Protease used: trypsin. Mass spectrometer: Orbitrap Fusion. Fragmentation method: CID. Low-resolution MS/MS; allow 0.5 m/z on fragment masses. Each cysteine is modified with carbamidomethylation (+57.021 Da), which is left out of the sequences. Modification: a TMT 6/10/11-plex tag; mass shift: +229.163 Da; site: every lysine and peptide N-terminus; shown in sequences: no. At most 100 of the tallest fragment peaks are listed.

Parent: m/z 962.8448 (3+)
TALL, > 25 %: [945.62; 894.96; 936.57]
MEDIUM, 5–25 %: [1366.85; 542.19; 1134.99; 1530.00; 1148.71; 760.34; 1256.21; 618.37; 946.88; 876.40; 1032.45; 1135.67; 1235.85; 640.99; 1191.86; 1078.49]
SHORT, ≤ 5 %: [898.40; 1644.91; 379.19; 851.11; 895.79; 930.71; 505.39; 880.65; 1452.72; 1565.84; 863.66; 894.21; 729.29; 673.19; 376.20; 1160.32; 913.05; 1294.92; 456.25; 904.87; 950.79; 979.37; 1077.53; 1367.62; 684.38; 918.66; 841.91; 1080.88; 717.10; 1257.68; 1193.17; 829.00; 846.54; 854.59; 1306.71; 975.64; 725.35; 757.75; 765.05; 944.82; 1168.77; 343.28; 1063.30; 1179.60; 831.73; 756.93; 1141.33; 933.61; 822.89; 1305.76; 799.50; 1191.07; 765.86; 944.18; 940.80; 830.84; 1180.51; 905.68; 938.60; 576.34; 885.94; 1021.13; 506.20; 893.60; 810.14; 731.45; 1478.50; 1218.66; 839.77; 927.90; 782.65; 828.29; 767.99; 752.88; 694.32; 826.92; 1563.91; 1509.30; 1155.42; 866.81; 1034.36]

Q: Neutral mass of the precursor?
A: The m/z less the proton mass (1.00728), all multiplied by 3, is 2885.513 Da.

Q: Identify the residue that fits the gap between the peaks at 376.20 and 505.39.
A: The step is 129.19; glutamate (E) has residue mass 129.04 and matches it.

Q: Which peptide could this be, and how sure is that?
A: {"HIVDLCLAESTLENSEDILEK": "99%"}

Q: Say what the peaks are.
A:
376.20	y1
505.39	y2
506.20	y2 M+1
618.37	y3
640.99	b9(2+)
684.38	b10(2+)
760.34	y11(2+)
846.54	y5
894.96	y14-H2O(2+)
913.05	b14(2+)
975.64	y6
1078.49	b17(2+)
1134.99	b18(2+)
1191.86	b19(2+)
1256.21	b20(2+)

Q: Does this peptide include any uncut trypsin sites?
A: There are none.

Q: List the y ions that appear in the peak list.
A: y1, y2, y3, y5, y6 and y11.

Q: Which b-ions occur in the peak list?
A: b9, b10, b14, b17, b18, b19 and b20.